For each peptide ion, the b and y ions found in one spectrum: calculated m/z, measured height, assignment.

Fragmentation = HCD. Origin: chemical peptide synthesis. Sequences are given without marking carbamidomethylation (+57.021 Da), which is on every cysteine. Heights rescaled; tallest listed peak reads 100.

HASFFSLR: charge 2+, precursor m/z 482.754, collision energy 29
175.119	14	y_1
209.103	82	b_2
288.203	1	y_2
296.135	3	b_3
375.235	4	y_3
443.204	3	b_4
522.303	13	y_4
590.272	3	b_5
669.372	18	y_5
677.304	2	b_6
756.404	100	y_6
790.388	2	b_7
827.441	87	y_7

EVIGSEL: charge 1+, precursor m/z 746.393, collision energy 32
132.102	3	y_1
229.118	100	b_2
261.145	20	y_2
342.202	18	b_3
348.177	10	y_3
399.224	8	b_4
405.198	18	y_4
486.256	6	b_5
518.282	52	y_5
615.298	7	b_6

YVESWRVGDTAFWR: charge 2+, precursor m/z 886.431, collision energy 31
175.119	35	y_1
263.139	14	b_2
361.198	7	y_2
392.182	4	b_3
479.214	2	b_4
508.267	3	y_3
554.288	4	y_9^2
579.304	5	y_4
647.328	5	y_10^2
680.352	100	y_5
690.844	36	y_11^2
755.365	3	y_12^2
795.378	2	y_6
799.375	2	b_13^2
804.900	2	y_13^2
821.394	8	b_6
852.400	20	y_7
920.462	3	b_7
951.468	15	y_8
977.484	3	b_8
1092.511	80	b_9
1193.559	2	b_10
1264.596	7	b_11
1411.664	14	b_12
1597.743	7	b_13

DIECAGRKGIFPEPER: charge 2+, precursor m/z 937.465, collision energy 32
175.119	42	y_1
229.118	6	b_2
358.161	4	b_3
401.214	64	y_3
518.192	2	b_4
530.257	2	y_4
627.310	14	y_5
643.354	3	y_11^2
678.873	2	y_12^2
737.361	3	b_13^2
758.888	32	y_13^2
774.378	10	y_6
802.351	6	b_7
823.409	4	y_14^2
879.951	100	y_15^2
930.446	4	b_8
944.484	15	y_8
1072.579	15	y_9
1100.552	5	b_10
1247.620	9	b_11
1473.715	11	b_13

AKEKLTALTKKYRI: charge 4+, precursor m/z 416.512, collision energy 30
200.139	17	b_2
229.142	1	b_4^2
285.684	16	b_5^2
290.184	1	y_4^2
329.182	15	b_3
331.547	2	y_8^3
336.208	5	b_6^2
354.232	4	y_5^2
365.229	11	y_9^3
371.727	2	b_7^2
402.924	2	y_10^3
404.756	25	y_6^2
428.269	1	b_8^2
445.622	5	y_11^3
451.266	4	y_3
457.277	15	b_4
461.298	26	y_7^2
488.636	13	y_12^3
496.816	56	y_8^2
531.335	46	y_13^3
547.340	100	y_9^2
570.361	4	b_5
579.361	2	y_4
603.882	40	y_10^2
667.930	12	y_11^2
671.409	3	b_6
732.451	9	y_12^2
742.446	5	b_7
766.470	2	b_13^2
808.504	18	y_6
855.530	3	b_8
921.588	4	y_7
992.625	2	y_8

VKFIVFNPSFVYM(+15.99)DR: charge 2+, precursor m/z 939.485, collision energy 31
175.119	29	y_1
228.171	48	b_2
290.146	4	y_2
375.239	60	b_3
437.181	4	y_3
488.323	39	b_4
515.737	3	y_8^2
587.392	20	b_5
600.245	10	y_4
699.313	7	y_5
734.460	14	b_6
846.381	6	y_6
848.503	11	b_7
889.950	4	y_14^2
933.413	10	y_7
1030.466	100	y_8
1144.509	38	y_9
1291.578	62	y_10
1390.646	42	y_11
1503.730	15	y_12
1588.823	2	b_13
1650.798	12	y_13

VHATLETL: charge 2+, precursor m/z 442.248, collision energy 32
132.102	100	y_1
233.150	78	y_2
237.135	92	b_2
308.172	59	b_3
326.177	18	b_6^2
376.701	2	b_7^2
409.219	46	b_4
522.303	43	b_5
651.346	53	b_6
752.394	11	b_7

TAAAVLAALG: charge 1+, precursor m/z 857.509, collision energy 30
173.092	15	b_2
244.129	41	b_3
315.166	92	b_4
414.235	82	b_5
527.319	58	b_6
598.356	100	b_7
669.393	47	b_8

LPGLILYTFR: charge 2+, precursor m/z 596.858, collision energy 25
175.119	1	y_1
211.144	7	b_2
268.166	13	b_3
322.187	1	y_2
381.250	18	b_4
423.235	4	y_3
494.334	12	b_5
540.316	100	y_9^2
586.298	16	y_4
607.418	4	b_6
699.382	25	y_5
812.466	21	y_6
925.551	3	y_7
982.572	18	y_8
1079.625	5	y_9

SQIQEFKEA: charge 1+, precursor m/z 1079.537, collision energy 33
216.098	100	b_2
329.182	43	b_3
347.193	28	y_3
457.241	25	b_4
494.261	24	y_4
586.283	48	b_5
623.304	13	y_5
733.352	21	b_6
751.362	8	y_6
861.446	3	b_7
864.446	7	y_7
990.489	29	b_8

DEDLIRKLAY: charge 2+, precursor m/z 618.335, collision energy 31
182.081	89	y_1
245.077	57	b_2
253.118	49	y_2
360.104	100	b_3
366.202	3	y_3
435.738	4	b_7^2
438.787	40	y_7^2
473.188	23	b_4
492.280	60	b_8^2
494.297	8	y_4
496.300	49	y_8^2
527.798	72	b_9^2
560.822	44	y_9^2
586.272	4	b_5
650.398	39	y_5
742.373	13	b_6
763.482	41	y_6
870.468	37	b_7
876.567	20	y_7
983.552	21	b_8
991.594	42	y_8
1054.589	11	b_9

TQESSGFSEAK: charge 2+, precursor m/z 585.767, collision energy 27
147.113	2	y_1
218.150	6	y_2
230.114	69	b_2
347.193	2	y_3
359.156	17	b_3
434.225	6	y_4
446.188	3	b_4
535.243	6	y_10^2
581.293	3	y_5
638.314	11	y_6
725.346	14	y_7
812.378	38	y_8
941.421	100	y_9